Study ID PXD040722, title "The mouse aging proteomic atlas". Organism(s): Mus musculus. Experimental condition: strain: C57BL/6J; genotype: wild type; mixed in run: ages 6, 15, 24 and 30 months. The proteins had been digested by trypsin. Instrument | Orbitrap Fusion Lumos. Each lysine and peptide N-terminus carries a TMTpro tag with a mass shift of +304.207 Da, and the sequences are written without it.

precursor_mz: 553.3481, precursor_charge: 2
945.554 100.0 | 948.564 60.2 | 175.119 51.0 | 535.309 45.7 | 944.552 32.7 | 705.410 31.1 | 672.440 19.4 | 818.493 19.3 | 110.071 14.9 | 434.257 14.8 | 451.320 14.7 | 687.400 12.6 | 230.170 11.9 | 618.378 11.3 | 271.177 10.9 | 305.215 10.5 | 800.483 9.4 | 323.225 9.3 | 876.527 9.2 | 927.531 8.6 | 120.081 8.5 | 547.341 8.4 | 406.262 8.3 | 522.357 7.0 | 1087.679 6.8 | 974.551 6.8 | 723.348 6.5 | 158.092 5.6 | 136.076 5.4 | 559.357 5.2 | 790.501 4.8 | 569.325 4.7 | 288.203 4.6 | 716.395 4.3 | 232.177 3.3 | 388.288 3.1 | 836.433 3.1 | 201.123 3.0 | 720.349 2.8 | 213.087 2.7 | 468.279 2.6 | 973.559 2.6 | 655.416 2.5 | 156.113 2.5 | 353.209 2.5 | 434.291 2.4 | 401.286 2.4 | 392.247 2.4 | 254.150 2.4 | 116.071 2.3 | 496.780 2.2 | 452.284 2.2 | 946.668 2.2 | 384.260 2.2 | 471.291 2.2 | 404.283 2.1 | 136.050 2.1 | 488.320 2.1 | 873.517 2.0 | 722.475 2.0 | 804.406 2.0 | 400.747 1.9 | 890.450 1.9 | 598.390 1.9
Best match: EIASLIR (99%)
Modified residues: only the fixed ones | Chemical formula: C43[13C]7H89N11[15N]2O14 | Matched intensity: 36% | Source protein: Transmembrane and coiled-coil domains protein 1 (Tmcc1, Q69ZZ6) | Position in protein: 367-373 | Precursor neutral mass: 1104.682 Da | Stretches of unproven order: none
Fragment ions: 158.092 -> y1-NH3, 175.119 -> y1, 271.177 -> y2-NH3, 288.203 -> y2, 305.215 -> tag ion, 384.260 -> y3-NH3, 401.286 -> y3, 406.262 -> a1, 434.257 -> b1, 471.291 -> y4-NH3, 488.320 -> y4, 547.341 -> b2, 559.357 -> y5, 618.378 -> b3, 655.416 -> y6-NH3, 672.440 -> y6, 687.400 -> b4-H2O, 705.410 -> b4, 790.501 -> a5, 800.483 -> b5-H2O, 818.493 -> b5